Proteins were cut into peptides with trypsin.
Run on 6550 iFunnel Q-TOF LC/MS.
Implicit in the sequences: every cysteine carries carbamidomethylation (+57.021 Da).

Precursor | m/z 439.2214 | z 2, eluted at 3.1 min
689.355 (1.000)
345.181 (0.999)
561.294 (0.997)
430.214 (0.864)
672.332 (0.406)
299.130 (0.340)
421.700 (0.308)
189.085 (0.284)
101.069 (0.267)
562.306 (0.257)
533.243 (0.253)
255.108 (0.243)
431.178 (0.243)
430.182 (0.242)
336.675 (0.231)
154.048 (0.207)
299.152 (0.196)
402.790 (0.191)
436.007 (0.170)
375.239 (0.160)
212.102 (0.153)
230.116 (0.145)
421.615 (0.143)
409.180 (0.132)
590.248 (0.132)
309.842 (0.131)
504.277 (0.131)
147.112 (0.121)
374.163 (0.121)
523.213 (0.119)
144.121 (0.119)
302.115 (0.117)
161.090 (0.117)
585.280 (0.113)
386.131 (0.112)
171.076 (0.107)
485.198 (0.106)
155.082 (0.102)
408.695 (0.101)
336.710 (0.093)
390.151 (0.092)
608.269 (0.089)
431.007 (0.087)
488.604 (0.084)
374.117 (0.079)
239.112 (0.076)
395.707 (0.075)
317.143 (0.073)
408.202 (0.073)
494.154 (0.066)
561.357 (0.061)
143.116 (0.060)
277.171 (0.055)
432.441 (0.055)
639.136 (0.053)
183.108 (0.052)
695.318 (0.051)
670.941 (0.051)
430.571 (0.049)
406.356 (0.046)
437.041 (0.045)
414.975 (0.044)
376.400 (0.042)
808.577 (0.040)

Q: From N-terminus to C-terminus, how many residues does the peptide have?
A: 8 residues in total.

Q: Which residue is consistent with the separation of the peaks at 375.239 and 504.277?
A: They sit 129.038 apart, and that matches glutamate (E) (residue mass 129.043).

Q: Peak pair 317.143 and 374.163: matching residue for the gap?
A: The gap is 57.020, which matches glycine (G), residue mass 57.021.

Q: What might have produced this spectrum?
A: {"STQGEVTR": "secure, 99%"}

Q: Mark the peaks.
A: 375.239 y3 | 504.277 y4 | 561.294 y5 | 689.355 y6 | 345.181 y6(2+) | 395.707 y7(2+) | 189.085 b2 | 317.143 b3 | 374.163 b4 | 672.332 y6-17 | 336.675 y6-17(2+) | 171.076 b2-18 | 299.130 b3-18 | 485.198 b5-18 | 161.090 a2 | 430.214 parent-18(2+) | 101.069 immonium Q

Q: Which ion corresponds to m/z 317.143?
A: The signal at m/z 317.143 corresponds to b3, namely the first 3 residues (STQ), charge 1+.

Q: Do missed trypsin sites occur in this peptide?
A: It has none.

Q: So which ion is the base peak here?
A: That's y6 at m/z 689.355, in other words the last 6 residues (QGEVTR), charge 1+.

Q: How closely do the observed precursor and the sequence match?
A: The mass error is -2.1 ppm, as the calculated m/z is 439.2223.